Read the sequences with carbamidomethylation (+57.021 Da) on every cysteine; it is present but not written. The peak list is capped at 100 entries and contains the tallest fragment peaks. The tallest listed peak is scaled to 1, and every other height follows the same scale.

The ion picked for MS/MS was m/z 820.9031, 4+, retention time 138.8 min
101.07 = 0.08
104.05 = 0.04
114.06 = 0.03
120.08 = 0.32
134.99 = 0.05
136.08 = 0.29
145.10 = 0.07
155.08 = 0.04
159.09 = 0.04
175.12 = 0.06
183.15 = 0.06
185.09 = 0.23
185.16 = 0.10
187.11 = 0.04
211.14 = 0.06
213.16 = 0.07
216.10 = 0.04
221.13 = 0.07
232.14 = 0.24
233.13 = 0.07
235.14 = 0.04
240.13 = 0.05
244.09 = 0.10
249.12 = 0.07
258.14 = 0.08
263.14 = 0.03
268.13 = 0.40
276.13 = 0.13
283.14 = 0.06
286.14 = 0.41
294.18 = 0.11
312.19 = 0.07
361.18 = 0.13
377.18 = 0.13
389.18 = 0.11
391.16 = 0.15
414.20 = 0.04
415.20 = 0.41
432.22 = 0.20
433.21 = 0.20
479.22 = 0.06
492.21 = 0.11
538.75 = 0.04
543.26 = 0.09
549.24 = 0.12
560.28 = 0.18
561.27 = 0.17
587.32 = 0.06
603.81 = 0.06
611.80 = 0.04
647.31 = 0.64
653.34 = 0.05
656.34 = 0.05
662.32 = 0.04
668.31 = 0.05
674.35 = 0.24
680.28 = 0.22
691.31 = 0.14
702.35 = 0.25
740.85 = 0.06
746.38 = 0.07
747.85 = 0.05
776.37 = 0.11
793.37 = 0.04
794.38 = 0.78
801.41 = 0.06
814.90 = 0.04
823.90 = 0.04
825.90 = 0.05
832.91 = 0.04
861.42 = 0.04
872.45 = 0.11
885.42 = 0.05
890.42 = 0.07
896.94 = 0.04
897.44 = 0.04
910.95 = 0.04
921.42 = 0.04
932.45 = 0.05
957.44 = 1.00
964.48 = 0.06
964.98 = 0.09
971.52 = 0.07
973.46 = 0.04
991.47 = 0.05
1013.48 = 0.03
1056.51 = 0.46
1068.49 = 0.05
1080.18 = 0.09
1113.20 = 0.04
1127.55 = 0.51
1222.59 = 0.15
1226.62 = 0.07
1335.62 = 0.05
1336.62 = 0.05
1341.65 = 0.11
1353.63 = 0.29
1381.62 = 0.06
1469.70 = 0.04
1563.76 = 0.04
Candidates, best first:
1. [Acetyl]-AATFQLPGHQEMPLTFQDVAVYFSQAEGR (99%)
Modified residues: acetylation on the N-terminus
Elemental formula: C148H218N38O45S
Calculated monoisotopic mass: 3279.5659 Da
Cleavages seen: 23 of 28
Protein match: Zinc finger protein 251 (ZNF251, Q9BRH9)
Taxon: Homo sapiens
Residues the ladder does not order: P7-E11, P13-L14
Fragment ions: immonium Q 101.07, immonium M 104.05, b1 114.06, immonium F 120.08, immonium Y 136.08, internal-PG 155.08, y1 175.12, internal-LP-28 183.15, b2 185.09, internal-LP 211.14, internal-SQ 216.10, internal-TF-28 221.13, y2 232.14, internal-VY-28 235.14, internal-QD 244.09, internal-TF 249.12, a3 258.14, internal-VY 263.14, b3-18 268.13, internal-FQ 276.13, b3 286.14, internal-PLT-18 294.18, internal-PLT 312.19, y3 361.18, internal-TFQ 377.18, y7-17^2 389.18, internal-FQD 391.16, internal-QDVA 414.20, b4-18 415.20, y4 432.22, b4 433.21, y8^2 479.22, internal-TFQD 492.21, b5-18 543.26, internal-PGHQE 549.24, y5 560.28, b5 561.27, internal-PLTFQ 587.32, b11^2 611.80, y6 647.31, b6-18 656.34, y12-18^2 662.32, b12-18^2 668.31, b6 674.35, internal-PGHQEM 680.28, internal-PLTFQD 702.35, y7-18 776.37, y7 794.38, b15-18^2 823.90, b15^2 832.91, b16-18^2 897.44, y8 957.44, y17^2 964.48, y17^2 13C 964.98, y9 1056.51, y10 1127.55, b11 1222.59, y11 1226.62, b12-18 1335.62, b12-18 13C 1336.62, y12 1341.65, b12 1353.63, y13 1469.70, b14 1563.76

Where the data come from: The biological source of the sample is Homo sapiens. Recorded for this sample: strain: U2OS; material: cells; method: Q Exactive HF. Protease used: trypsin. Tandem mass spectra were obtained by HCD.